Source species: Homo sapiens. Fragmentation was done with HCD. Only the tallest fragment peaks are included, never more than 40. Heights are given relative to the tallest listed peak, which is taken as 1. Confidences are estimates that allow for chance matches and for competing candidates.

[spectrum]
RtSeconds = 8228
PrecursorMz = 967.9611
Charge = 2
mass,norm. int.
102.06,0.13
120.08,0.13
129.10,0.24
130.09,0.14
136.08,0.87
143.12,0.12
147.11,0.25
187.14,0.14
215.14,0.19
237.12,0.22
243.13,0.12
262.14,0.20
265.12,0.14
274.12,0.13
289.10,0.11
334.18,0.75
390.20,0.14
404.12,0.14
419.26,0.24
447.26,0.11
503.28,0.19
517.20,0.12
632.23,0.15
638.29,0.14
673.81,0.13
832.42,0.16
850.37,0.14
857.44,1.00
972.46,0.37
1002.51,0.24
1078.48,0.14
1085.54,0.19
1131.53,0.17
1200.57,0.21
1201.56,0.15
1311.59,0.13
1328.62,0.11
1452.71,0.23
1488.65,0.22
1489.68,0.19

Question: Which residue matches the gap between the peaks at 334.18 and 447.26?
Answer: A difference of 113.08 is observed; it matches leucine or isoleucine (L/I), residue mass 113.08.

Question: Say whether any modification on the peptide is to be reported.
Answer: Yes. Mods: carbamidomethylation on C5.

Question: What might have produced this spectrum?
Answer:
1) IGYIC(+57.02)QDIDPEQLQDK - high, 99%

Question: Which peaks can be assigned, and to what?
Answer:
immonium E: 102.06
y_1-H2O: 129.10
y_1-NH3: 130.09
immonium Y: 136.08
a_2: 143.12
y_1: 147.11
y_2: 262.14
int. IC(+57.02): 274.12
int. C(+57.02)Q: 289.10
b_3: 334.18
y_3: 390.20
int. C(+57.02)QD: 404.12
a_4: 419.26
b_4: 447.26
y_4: 503.28
int. IC(+57.02)QD: 517.20
b_7: 850.37
y_7: 857.44
y_8: 972.46
b_9: 1078.48
y_9: 1085.54
y_10: 1200.57
y_11-NH3: 1311.59
y_11: 1328.62
y_12: 1488.65

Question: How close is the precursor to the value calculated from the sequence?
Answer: Theoretical m/z = 967.9618, thus error = -0.8 ppm.

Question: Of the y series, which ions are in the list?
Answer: y1, y2, y3, y4, y7, y8, y9, y10, y11 and y12.